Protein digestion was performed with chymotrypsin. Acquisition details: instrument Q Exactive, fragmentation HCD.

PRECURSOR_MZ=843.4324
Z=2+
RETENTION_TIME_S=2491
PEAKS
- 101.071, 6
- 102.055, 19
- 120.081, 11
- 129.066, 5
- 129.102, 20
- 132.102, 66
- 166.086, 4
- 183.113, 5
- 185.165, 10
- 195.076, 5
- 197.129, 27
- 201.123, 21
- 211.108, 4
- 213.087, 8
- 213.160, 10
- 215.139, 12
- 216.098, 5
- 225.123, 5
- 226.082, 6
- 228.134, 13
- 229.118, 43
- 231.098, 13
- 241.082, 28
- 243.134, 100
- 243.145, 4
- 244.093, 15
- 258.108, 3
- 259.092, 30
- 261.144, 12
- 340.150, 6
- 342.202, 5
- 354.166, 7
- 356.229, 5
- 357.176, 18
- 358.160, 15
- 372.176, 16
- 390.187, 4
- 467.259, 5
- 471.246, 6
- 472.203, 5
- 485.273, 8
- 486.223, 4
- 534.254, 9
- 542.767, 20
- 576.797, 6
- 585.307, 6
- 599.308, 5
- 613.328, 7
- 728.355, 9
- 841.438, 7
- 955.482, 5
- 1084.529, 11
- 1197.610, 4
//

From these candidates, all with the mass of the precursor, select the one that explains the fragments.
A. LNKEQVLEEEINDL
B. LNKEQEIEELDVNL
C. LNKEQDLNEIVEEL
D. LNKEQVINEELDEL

Answer: C (LNKEQDLNEIVEEL).

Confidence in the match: near certain, 99%
Ion assignments:
- 132.102: y1
- 261.144: y2
- 390.187: y3
- 228.134: b2
- 356.229: b3
- 485.273: b4
- 613.328: b5
- 728.355: b6
- 841.438: b7
- 955.482: b8
- 1084.529: b9
- 542.767: b9++
- 1197.610: b10
- 599.308: b10++
- 243.134: y2-H2O
- 372.176: y3-H2O
- 471.246: y4-H2O
- 211.108: b2-NH3
- 467.259: b4-H2O
- 534.254: b9-NH3++
- 185.165: int(IV-CO)
- 201.123: int(DL-CO)
- 213.160: int(IV)
- 216.098: int(QD-CO)
- 229.118: int(DL)
- 231.098: int(EE-CO)
- 241.082: int(EE-H2O)
- 243.145: int(NK)
- 244.093: int(QD)
- 258.108: int(EQ)
- 259.092: int(EE)
- 340.150: int(VEE-H2O)
- 342.202: int(EIV)
- 357.176: int(QDL)
- 358.160: int(VEE)
- 472.203: int(DLNE)
- 486.223: int(EQDL)
- 101.071: imm. Q
- 102.055: imm. E